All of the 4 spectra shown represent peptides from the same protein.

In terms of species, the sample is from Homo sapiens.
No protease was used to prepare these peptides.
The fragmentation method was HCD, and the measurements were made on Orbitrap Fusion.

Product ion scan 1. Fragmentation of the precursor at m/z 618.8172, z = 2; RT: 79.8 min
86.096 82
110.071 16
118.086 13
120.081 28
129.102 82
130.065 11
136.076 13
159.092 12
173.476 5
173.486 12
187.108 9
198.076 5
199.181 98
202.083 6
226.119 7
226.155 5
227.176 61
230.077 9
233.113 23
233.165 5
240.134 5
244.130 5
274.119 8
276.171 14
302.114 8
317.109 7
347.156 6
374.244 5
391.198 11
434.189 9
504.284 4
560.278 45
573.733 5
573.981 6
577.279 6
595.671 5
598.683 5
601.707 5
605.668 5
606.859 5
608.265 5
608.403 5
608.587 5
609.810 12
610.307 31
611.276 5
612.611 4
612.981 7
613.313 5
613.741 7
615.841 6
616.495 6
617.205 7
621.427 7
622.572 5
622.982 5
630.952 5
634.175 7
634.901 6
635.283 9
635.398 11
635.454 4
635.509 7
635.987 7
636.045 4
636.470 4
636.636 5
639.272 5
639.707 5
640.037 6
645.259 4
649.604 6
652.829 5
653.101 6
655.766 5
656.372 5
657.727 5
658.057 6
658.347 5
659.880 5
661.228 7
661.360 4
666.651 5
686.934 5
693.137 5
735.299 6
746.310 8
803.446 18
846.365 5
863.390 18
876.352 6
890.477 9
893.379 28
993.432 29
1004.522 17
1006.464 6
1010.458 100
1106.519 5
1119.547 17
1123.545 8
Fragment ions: immonium L/I 86.096, y1 118.086, immonium F 120.081, immonium W 159.092, a2 199.181, int(SN) 202.083, b2 227.176, int(ND) 230.077, y2 233.113, int(KD) 244.130, int(WS) 274.119, int(FK) 276.171, int(DW) 302.114, int(SND) 317.109, y3 347.156, b3 374.244, int(FKD) 391.198, y4 434.189, int(LFKD) 504.284, b9²⁺ 560.278, int(FKDW) 577.279, parent-H2O²⁺ 609.810, parent-NH3²⁺ 610.307, y6 735.299, b6 803.446, y7-NH3 846.365, y7 863.390, b7 890.477, y8-NH3 993.432, b8 1004.522, y8 1010.458, y9-NH3 1106.519, b9 1119.547, y9 1123.545
Shortlist:
  LLFKDWSNDV - high

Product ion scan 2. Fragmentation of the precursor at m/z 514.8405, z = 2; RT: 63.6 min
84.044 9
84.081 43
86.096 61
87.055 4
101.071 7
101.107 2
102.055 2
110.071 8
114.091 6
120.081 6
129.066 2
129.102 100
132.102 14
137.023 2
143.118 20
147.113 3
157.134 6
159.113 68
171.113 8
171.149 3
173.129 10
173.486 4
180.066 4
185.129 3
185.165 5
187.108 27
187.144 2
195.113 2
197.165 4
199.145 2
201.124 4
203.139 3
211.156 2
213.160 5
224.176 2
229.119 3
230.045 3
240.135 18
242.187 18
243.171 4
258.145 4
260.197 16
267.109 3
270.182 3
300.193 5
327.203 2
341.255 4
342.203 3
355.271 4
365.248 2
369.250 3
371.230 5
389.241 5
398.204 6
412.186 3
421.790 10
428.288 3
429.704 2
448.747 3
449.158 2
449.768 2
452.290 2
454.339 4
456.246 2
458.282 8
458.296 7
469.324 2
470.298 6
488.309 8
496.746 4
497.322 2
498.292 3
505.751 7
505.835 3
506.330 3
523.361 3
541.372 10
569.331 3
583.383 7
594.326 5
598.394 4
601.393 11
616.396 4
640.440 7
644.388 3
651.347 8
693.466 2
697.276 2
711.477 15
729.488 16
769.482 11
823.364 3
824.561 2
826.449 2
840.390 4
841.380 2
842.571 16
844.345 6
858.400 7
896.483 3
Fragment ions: immonium E-H2O 84.044, immonium K-NH3 84.081, immonium L/I 86.096, immonium K 101.107, immonium E 102.055, y1-H2O 114.091, y1 132.102, a2 159.113, int(VL-CO) 185.165, b2 187.108, int(VE-CO) 201.124, int(VL) 213.160, int(VE) 229.119, int(EK-H2O) 240.135, y2-H2O 242.187, y2-NH3 243.171, int(EK) 258.145, y2 260.197, b3 300.193, int(VLK) 341.255, int(IVE) 342.203, int(LKI) 355.271, y6²⁺ 365.248, y3-H2O 371.230, y3 389.241, y7²⁺ 421.790, b4 428.288, int(VLKI) 454.339, y4-H2O 470.298, y4 488.309, parent-H2O²⁺ 505.835, parent-NH3²⁺ 506.330, b5-H2O 523.361, b5 541.372, y5-H2O 583.383, y5 601.393, b6 640.440, y6-H2O 711.477, y6 729.488, b7 769.482, y7-H2O 824.561, y7 842.571
Shortlist:
  SVLKIVEKL - high

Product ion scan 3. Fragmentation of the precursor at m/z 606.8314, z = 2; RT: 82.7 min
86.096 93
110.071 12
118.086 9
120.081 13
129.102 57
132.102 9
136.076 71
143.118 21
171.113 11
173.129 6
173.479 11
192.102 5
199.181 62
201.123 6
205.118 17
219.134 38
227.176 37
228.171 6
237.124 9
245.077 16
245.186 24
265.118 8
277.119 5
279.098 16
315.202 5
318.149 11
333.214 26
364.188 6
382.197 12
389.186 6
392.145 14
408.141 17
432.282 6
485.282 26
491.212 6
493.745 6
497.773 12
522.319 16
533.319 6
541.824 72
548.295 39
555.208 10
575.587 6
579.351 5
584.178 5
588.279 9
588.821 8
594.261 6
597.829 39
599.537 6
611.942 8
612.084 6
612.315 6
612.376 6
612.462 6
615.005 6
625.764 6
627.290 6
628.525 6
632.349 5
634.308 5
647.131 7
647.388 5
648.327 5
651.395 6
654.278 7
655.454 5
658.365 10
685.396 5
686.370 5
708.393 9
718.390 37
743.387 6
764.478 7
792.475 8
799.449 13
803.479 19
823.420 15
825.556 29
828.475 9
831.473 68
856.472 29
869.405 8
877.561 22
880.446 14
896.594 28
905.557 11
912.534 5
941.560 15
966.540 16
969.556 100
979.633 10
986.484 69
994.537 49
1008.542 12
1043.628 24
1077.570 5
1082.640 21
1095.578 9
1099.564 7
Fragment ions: immonium L/I 86.096, y1 118.086, immonium F 120.081, immonium Y 136.076, a2 199.181, y2 205.118, b2 227.176, y3-H2O 315.202, y3 333.214, int(DEF) 392.145, int(YDE) 408.141, y4 432.282, int(DEFV) 491.212, y8²⁺ 493.745, b9²⁺ 548.295, int(YDEF) 555.208, y5 579.351, parent-H2O²⁺ 597.829, b5 634.308, y6 708.393, y7 823.420, b7 880.446, y8 986.484, b8 1008.542, b9-H2O 1077.570, b9 1095.578, y9 1099.564
Shortlist:
  LLYDEFVKSV - high

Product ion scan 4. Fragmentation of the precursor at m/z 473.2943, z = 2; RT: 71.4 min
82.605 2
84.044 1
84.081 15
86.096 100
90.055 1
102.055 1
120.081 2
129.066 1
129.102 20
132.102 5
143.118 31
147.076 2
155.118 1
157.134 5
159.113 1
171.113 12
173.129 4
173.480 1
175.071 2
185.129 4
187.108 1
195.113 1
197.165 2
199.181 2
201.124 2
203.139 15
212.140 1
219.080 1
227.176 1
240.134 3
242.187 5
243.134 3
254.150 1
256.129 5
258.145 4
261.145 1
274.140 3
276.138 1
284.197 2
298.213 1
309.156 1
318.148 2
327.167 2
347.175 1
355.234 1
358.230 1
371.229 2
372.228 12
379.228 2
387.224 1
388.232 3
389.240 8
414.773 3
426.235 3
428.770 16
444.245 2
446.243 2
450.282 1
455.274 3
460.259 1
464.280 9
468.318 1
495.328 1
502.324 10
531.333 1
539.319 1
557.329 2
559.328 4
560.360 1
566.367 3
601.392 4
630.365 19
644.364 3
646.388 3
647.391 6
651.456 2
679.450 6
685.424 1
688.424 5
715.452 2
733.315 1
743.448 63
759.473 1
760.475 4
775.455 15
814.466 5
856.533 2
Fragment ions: immonium K-NH3 84.081, immonium L/I 86.096, y1 90.055, int(AV-CO) 143.118, int(AV) 171.113, y2-H2O 185.129, int(LL-CO) 199.181, y2 203.139, b2-CH4SO 212.140, int(M(ox)A) 219.080, int(LL) 227.176, b2 276.138, int(AVL) 284.197, y3-H2O 298.213, int(M(ox)AV) 318.148, b3 347.175, int(AVLA) 355.234, b7²⁺ 372.228, b8²⁺ 428.770, b4 446.243, b5-CH4SO 495.328, a5 531.333, b5 559.328, b6-CH4SO 566.367, b6 630.365, b7-CH4SO 679.450, a7 715.452, b7 743.448, b8 856.533
Shortlist:
  KM(ox)AVLALLA - high

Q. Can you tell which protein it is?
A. DNA-dependent protein kinase catalytic subunit (PRKDC, P78527).